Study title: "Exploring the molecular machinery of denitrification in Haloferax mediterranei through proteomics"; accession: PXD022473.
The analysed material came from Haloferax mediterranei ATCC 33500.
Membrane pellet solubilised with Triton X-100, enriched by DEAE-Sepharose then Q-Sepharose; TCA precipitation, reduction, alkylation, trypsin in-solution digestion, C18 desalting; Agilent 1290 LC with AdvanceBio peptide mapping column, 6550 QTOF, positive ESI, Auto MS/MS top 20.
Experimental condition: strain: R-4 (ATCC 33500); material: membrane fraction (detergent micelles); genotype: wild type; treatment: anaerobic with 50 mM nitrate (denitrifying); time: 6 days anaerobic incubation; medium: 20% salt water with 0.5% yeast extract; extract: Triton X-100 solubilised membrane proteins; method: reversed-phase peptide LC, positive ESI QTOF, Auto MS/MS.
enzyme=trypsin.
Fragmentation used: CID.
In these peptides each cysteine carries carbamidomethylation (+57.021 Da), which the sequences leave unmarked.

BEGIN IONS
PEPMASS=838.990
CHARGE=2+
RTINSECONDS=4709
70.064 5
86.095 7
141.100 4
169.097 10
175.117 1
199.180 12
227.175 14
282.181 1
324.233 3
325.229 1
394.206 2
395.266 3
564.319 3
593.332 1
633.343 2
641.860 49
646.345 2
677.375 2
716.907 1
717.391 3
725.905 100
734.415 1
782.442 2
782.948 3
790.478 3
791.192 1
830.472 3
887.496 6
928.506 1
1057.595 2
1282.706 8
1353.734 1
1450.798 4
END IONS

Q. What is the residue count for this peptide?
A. It contains 17 residues.

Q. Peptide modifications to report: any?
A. No modifications to list.

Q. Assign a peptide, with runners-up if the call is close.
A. IIPAPQGLGLAAAETVR
How sure: 99%

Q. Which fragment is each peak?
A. 70.064 [imm(P)] | 86.095 [imm(L/I)] | 141.100 [internal PA-CO] | 169.097 [internal PA] | 175.117 [y1] | 199.180 [a2] | 227.175 [b2] | 282.181 [internal IPA] | 324.233 [b3] | 394.206 [internal PAPQ] | 395.266 [b4] | 593.332 [y12^2+] | 633.343 [y13-NH3^2+] | 641.860 [y13^2+] | 646.345 [y6] | 677.375 [y14^2+] | 716.907 [y15-H2O^2+] | 717.391 [y7] | 725.905 [y15^2+] | 782.442 [y16^2+] | 782.948 [y16^2+ M+1] | 790.478 [b8] | 830.472 [y8] | 887.496 [y9] | 1057.595 [y11] | 1282.706 [y13] | 1353.734 [y14] | 1450.798 [y15]

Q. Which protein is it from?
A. Small ribosomal subunit protein uS5 (rpsE, I3R7N9), residues 144 to 160 (not unique: other genes encoding it, 1).

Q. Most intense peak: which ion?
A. Ion: y15^2+. m/z: 725.905. Corresponds to the last 15 residues (PAPQGLGLAAAETVR), charge 2+.

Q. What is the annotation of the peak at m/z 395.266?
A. The ion b4 accounts for m/z 395.266: the first 4 residues (IIPA), charge 1+.

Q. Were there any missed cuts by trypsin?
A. Missed sites: 0.